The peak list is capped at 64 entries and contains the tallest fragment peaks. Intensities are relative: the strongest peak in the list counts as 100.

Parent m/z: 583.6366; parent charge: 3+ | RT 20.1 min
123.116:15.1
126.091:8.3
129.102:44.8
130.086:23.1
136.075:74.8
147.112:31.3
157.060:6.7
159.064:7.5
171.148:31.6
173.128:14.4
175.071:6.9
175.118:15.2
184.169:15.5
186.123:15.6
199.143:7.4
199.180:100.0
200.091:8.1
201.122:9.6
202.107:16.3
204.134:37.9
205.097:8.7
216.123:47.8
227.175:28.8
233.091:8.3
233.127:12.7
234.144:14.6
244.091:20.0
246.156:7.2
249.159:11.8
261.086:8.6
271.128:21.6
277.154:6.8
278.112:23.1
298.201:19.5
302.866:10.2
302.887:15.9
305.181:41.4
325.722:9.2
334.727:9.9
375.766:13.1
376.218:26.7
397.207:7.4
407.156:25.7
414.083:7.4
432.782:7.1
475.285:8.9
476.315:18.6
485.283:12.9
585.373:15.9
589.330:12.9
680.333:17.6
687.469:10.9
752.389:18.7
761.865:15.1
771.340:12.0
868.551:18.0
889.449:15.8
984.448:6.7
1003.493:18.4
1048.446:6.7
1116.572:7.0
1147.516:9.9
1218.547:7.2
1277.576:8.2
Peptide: ILYNELNHYNVATGK
Posterior probability: 99%
Mods: none
Cleavages seen: 12 of 14
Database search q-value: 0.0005
Observed mass: 1747.888 Da
Stretches of unproven order: N4-E5
Ion assignments: a2 199.180, Imm-Y 136.075, y1-H2O 129.102, y3 305.181, y2 204.134, y1 147.112, b2 227.175, y4 376.218, int(YNE) 407.156, y1-NH3 130.086, int(YN) 278.112, int(NE) 244.091, y7 752.389, y9 1003.493, y12++ 680.333, y8 889.449, y2-H2O 186.123, y13++ 761.865, y6 589.330, int(LY-CO) 249.159, y5 475.285, y10 1116.572, int(LY) 277.154

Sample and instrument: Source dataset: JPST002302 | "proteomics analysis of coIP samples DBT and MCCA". Species: Mus musculus. Recorded for this sample: genotype: wild type; treatment: IgG control pull-down. Proteolysis: trypsin. Measured on Q Exactive (HCD).